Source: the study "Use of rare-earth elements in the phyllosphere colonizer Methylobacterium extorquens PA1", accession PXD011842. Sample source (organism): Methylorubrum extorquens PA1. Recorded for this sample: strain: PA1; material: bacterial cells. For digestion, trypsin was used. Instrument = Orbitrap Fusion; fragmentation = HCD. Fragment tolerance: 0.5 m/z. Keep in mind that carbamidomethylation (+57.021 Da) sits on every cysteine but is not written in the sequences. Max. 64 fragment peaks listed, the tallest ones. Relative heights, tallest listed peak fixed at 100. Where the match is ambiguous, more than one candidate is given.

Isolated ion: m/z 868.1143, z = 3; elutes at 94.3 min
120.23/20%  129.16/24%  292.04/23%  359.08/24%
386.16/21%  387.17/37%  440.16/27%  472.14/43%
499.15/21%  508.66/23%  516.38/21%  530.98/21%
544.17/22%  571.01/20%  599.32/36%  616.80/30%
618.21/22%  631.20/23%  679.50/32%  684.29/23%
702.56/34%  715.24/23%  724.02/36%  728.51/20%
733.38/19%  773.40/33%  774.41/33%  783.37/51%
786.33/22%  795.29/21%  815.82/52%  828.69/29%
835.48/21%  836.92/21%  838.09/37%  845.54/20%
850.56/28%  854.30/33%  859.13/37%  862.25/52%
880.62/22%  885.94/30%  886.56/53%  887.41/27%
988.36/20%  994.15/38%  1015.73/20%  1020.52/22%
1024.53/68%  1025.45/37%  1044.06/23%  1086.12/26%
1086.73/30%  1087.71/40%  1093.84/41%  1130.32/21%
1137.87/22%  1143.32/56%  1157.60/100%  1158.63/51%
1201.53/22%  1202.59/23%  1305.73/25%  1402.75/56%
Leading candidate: (+43.01)-DIRGNKPVDYPFAAEIADDILAR (0.40) / DIRGNK(+43.01)PVDYPFAAEIADDILAR (0.35) / anything else (0.25)
The fragments leave the site open.
Measured neutral mass: 2601.321 Da
Assigned peaks (first sequence): {"Imm-F": 120.23, "y7++": 387.17, "y4+": 472.14, "b5+": 599.32, "y6-H2O+": 684.29, "y6+": 702.56, "y7+": 773.40, "y14++": 783.37, "y22+++": 815.82, "b15++": 859.13, "parent-H2O+++": 862.25, "y8+": 886.56, "y8+ isotope": 887.41, "b9-H2O+": 1020.52, "y10+": 1086.73, "y11+": 1157.60, "y11+ isotope": 1158.63, "b10+": 1201.53}